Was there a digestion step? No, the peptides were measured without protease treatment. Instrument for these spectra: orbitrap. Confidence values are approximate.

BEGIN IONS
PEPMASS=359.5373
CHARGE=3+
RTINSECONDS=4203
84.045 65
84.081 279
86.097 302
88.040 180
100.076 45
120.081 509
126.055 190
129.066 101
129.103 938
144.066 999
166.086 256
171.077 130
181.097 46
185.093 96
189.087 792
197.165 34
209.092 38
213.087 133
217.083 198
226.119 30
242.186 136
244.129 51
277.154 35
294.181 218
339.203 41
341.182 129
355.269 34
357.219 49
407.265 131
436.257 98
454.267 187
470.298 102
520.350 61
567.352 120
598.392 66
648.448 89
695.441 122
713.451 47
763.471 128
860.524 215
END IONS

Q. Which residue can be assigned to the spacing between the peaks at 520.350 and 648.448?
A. The gap comes to 128.098. The residue that fits is lysine (K), residue mass 128.095.

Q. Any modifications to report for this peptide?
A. Nope.

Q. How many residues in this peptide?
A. 9 residues.

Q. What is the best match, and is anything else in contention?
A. DTPDKLLKF
Assignment confidence: very strong

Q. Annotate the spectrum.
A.
imm(K-NH3) 84.08
imm(L/I) 86.10
a1 88.04
imm(F) 120.08
y1 166.09
internal PD-CO 185.09
a2 189.09
internal PD 213.09
b2 217.08
internal KL 242.19
internal DK 244.13
y2-NH3 277.15
y2 294.18
internal PDK 341.18
internal KLL 355.27
y3 407.27
internal PDKL 454.27
internal DKLL 470.30
y4 520.35
internal PDKLL 567.35
y5 648.45
internal PDKLLK 695.44
y6 763.47
y7 860.52

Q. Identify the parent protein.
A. FRAS1-related extracellular matrix protein 2 (FREM2, Q5SZK8), residues 1562 to 1570.

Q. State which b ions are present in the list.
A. b2.